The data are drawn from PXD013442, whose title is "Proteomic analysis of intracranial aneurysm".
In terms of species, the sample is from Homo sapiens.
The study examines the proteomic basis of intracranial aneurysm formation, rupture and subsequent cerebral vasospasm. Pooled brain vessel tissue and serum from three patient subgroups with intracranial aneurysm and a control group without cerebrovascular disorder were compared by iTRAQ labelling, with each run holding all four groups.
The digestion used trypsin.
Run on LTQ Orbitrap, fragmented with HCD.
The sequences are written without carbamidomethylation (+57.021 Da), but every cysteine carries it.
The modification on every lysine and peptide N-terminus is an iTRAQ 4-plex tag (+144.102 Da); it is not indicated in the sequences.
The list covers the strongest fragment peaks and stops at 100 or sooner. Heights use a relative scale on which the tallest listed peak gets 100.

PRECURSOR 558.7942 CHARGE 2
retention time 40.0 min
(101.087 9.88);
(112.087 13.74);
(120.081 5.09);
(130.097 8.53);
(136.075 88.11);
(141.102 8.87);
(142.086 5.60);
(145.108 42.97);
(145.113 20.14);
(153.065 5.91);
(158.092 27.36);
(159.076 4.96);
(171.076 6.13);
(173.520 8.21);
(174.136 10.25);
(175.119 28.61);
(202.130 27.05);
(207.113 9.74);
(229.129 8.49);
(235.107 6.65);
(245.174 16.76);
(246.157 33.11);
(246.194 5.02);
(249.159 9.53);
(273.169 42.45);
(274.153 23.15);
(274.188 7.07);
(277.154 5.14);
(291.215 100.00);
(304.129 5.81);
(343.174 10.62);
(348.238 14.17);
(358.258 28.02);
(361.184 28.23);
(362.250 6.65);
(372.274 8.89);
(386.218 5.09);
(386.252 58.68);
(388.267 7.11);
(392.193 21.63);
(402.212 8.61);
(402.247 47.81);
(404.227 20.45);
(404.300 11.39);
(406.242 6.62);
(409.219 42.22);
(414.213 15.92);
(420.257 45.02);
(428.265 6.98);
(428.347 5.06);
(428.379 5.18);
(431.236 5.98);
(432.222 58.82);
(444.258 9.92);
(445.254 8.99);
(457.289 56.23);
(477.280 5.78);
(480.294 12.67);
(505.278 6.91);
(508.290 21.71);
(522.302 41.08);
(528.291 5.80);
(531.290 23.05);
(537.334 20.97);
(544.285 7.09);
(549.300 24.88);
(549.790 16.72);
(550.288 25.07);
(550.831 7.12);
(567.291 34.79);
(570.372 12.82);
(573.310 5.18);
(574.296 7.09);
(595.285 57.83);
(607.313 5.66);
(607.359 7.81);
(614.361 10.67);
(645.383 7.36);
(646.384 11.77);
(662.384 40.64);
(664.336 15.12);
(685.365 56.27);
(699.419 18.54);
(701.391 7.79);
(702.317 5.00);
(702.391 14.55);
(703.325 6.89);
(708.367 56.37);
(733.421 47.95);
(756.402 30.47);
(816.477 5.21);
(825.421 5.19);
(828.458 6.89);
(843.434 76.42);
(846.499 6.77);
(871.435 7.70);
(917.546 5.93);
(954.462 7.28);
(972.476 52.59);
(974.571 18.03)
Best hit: ESAYLYAR - 0.99
Mods: only the fixed ones; Chemical formula: C48[13C]3H77N12[15N]O15; Calculated monoisotopic mass: 1115.5733 Da; Precursor error: +0.5 ppm; Share of listed intensity explained: 42%; Protein's organism: Homo sapiens; Measured neutral mass: 1115.574 Da; Order not shown by the fragments: none
Peak labels:
136.075	Imm-Y
843.434	y7+
432.222	b3+
595.285	b4+
708.367	b5+
685.365	y5+
145.108	tag ion
409.219	y3+
522.302	y4+
567.291	a4+
246.157	y2+
756.402	y6+
175.119	y1+
361.184	b2+
158.092	y1-NH3+
274.153	b1+
392.193	y3-NH3+
404.227	a3+
549.790	parent-H2O++
414.213	b3-H2O+
112.087	Imm-R-NH3
343.174	b2-H2O+
229.129	y2-NH3+
871.435	b6+
505.278	y4-NH3+
825.421	y7-H2O+